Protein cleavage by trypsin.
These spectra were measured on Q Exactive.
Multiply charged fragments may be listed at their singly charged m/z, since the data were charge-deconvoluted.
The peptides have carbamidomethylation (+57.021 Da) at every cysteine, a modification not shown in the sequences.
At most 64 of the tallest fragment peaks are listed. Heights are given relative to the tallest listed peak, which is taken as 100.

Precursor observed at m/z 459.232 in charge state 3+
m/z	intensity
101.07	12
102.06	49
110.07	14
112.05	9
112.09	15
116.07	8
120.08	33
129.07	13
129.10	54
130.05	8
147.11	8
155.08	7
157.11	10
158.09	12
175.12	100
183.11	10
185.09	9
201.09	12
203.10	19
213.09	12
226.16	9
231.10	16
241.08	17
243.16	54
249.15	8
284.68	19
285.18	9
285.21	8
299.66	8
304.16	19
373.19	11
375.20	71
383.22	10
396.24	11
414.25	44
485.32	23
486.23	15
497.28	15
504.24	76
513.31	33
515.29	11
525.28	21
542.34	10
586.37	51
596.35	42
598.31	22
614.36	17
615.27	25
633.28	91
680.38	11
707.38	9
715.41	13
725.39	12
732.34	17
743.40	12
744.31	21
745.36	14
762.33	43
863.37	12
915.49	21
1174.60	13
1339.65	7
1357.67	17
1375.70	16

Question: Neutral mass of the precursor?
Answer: Take the m/z, subtract 1.00728, multiply what remains by 3, and you get 1374.674 Da.

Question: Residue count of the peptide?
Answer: Residue count: 11.

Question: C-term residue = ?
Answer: Arginine, i.e. R.

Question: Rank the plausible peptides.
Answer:
1) RKEVTEEEAER, 0.99

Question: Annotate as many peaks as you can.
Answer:
102.06,imm. E
112.09,imm. R-17
157.11,y1-18
158.09,y1-17
175.12,y1
201.09,EA internal
203.10,TE-28 internal
213.09,TE-18 internal
231.10,TE internal
285.21,b2
304.16,y2
375.20,y3
396.24,b3-18
414.25,b3
485.32,a4
486.23,y4-18
504.24,y4
513.31,b4
586.37,a5
596.35,b5-18
614.36,b5
615.27,y5-18
633.28,y5
715.41,a6
725.39,b6-18
743.40,b6
744.31,y6-18
762.33,y6
863.37,y7

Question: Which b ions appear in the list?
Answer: b2, b3, b4, b5 and b6.

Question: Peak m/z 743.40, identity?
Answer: m/z 743.40 is b6: the first 6 residues (RKEVTE), charge 1+.

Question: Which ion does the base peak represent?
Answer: You are looking at y1 at m/z 175.12, which corresponds to the last residue (R), charge 1+.